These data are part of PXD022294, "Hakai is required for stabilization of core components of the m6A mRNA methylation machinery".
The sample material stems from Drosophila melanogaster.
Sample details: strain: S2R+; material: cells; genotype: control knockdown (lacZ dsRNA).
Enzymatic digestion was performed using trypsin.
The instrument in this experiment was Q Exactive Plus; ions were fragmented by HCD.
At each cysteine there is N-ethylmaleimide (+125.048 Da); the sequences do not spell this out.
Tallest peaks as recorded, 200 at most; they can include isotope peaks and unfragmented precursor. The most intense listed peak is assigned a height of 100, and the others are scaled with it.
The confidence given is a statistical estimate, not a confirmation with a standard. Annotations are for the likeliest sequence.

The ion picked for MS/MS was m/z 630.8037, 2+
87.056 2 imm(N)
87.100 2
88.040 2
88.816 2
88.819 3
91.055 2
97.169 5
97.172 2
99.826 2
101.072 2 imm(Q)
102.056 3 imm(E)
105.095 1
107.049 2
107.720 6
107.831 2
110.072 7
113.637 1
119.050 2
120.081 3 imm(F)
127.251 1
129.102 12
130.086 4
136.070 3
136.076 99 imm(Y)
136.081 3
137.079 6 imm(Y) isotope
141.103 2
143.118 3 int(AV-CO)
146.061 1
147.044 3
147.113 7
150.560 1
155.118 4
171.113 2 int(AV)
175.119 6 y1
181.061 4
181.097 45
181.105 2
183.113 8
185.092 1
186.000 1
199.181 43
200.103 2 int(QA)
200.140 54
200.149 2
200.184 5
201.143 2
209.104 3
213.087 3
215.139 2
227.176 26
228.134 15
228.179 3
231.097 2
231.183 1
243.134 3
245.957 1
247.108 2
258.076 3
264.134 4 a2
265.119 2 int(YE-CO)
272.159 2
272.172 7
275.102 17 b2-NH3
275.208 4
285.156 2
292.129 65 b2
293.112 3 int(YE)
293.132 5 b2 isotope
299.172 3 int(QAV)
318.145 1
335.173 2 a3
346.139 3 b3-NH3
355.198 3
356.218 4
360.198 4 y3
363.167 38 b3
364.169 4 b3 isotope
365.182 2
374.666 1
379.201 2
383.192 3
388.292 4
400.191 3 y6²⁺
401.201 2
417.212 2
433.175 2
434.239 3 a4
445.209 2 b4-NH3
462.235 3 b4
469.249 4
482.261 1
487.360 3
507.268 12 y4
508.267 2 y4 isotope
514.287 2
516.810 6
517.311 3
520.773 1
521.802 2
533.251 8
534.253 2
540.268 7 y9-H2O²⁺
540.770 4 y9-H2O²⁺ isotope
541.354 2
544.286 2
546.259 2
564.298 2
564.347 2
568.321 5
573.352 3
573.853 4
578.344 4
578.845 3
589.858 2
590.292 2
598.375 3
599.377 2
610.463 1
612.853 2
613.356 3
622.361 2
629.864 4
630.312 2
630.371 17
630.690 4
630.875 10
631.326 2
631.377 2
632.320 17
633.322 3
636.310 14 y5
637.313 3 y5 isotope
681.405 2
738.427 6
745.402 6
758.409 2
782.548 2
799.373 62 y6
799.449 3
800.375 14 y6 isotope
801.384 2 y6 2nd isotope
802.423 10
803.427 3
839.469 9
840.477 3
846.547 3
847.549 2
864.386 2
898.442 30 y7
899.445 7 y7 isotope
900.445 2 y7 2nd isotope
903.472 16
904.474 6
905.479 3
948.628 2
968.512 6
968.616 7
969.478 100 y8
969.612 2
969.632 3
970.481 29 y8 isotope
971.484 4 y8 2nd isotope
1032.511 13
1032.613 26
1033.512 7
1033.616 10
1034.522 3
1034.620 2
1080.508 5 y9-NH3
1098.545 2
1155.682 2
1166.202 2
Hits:
1) YQAVYEFNAR [0.99]
PTMs: none
Chemical formula: C58H81N15O17
Error: -0.5 ppm
Intensity explained: 47%
Cleavages seen: 7 of 9
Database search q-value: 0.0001
Residues the ladder does not order: Y1-Q2, N8-A9
Apparently also in the isolation window: LLETGLVNM(ox)PR/2 at m/z 629.84, with b2 at 227.176 | y2 at 272.172 | b3 at 356.218 | b5 at 514.287 | y4 at 533.251 | y5 at 632.320 | y6 at 745.402 | y7 at 802.423 | y8 at 903.472 | y9 at 1032.511